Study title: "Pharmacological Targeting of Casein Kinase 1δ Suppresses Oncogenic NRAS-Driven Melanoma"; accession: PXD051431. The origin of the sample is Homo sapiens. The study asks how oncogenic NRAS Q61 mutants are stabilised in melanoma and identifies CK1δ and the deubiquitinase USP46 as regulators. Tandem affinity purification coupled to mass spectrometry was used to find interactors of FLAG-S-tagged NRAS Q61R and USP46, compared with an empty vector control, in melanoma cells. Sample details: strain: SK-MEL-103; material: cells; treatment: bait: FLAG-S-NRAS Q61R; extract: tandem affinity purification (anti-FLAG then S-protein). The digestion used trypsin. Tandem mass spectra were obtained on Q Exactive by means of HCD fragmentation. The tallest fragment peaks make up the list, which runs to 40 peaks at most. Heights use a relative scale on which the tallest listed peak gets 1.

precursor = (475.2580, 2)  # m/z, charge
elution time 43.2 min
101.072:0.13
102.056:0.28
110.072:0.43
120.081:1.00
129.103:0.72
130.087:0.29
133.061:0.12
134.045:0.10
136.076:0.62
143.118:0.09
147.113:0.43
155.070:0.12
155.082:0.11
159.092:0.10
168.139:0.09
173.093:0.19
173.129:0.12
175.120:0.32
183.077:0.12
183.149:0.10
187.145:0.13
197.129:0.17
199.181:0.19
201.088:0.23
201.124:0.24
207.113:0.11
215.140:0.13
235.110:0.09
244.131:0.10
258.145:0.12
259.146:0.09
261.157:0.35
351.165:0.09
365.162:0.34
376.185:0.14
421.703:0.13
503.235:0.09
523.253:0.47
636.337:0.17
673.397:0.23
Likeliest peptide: EALIFDNK (almost certain, 99%)
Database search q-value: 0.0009
Observed mass: 948.501 Da
Specificity: one end was not made by the enzyme
Stretches of unproven order: E1-A2
Peaks accounted for: a(1) at 102.056, imm(F) at 120.081, y(1)-H2O at 129.103, y(1)-NH3 at 130.087, y(1) at 147.113, a(2) at 173.093, b(2)-H2O at 183.077, b(2) at 201.088, y(2)-NH3 at 244.131, y(2) at 261.157, y(3) at 376.185, y(4) at 523.253, y(5) at 636.337